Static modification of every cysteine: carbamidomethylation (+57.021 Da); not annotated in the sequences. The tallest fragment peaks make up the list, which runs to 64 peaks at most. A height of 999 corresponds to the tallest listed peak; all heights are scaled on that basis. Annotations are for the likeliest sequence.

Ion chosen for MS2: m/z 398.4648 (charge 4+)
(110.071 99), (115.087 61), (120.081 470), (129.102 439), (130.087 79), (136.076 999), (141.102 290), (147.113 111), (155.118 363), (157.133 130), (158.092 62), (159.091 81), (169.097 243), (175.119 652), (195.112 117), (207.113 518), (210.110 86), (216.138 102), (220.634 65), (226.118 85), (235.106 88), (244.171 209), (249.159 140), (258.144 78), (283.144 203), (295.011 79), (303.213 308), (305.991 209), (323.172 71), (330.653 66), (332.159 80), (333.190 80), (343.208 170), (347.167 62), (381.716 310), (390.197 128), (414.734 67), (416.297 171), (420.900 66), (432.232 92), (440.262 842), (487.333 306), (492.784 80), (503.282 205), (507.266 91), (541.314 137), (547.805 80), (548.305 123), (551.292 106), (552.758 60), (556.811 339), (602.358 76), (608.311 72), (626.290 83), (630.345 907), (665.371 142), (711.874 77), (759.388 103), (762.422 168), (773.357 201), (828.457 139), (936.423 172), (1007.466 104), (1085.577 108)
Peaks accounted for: 120.081: F immonium; 136.076: Y immonium; 141.102: a2; 158.092: y1-NH3; 169.097: b2; 175.119: y1; 207.113: int. AY-CO; 235.106: int. AY; 244.171: y4++; 303.213: y2; 332.159: b3; 414.734: y7++; 416.297: y3; 432.232: int. FQR; 487.333: y4; 492.784: y8++; 547.805: y9-H2O++; 552.758: b9++; 556.811: y9++; 602.358: y5; 630.345: y10++; 711.874: y11++; 828.457: y7
Best candidate: PAYFQRPEN(deam)ALKR, probability 99%
Modified residues: deamidation on N9
Error: -0.8 ppm
Matched intensity: 51%
Measured neutral mass: 1589.830 Da
Stretches of unproven order: P1-A2, P7-E8

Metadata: The specimen is from Homo sapiens. The enzyme used for digestion was trypsin. The peptide ions were fragmented by HCD.